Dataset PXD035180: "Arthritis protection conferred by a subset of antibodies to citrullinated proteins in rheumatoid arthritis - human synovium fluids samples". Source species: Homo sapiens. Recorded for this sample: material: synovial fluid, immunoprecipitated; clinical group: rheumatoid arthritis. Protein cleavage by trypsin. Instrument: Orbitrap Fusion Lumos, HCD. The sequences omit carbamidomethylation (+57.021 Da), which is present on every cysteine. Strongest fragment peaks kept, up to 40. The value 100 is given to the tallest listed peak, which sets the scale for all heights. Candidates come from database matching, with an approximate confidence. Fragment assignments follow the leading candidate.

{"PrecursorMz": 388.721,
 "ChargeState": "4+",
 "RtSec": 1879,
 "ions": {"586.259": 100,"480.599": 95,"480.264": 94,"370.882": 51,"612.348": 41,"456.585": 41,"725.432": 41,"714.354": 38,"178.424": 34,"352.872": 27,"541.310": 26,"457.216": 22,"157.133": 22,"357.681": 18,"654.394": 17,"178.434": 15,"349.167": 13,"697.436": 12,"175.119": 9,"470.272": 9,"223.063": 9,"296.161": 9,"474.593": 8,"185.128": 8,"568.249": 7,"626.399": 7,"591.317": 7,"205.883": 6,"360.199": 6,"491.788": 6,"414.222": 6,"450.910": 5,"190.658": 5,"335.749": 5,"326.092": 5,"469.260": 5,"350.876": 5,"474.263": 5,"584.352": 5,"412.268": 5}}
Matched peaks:
| m/z | ion |
|---|---|
| 175.119 | y1+ +R |
| 360.199 | y4+ +GGA |
| 457.216 | y5+ +N[-17.0265] |
| 586.259 | y6+ +E |
| 714.354 | y7+ +K |
| 357.681 | y7++ |
| 414.222 | y8++ +L |
| 456.585 | y13+++ |
| 480.264 | y14+++ +A |
| 185.128 | b2+ +LA |
| 412.268 | b4+ +AR |
| 654.394 | b6+ +LE |
| 725.432 | b7+ +A |
| 568.249 | y6-H2O+ |
| 349.167 | y7-NH3++ |
| 157.133 | a2+ |
| 626.399 | a6+ |
| 697.436 | a7+ |
| 470.272 | internal ARLE |
| 480.599 | y14+++ iso1 |
Match: LAARLEALKEN[-17.0265]GGAR (0.75)
Neutral mass: 1550.855 Da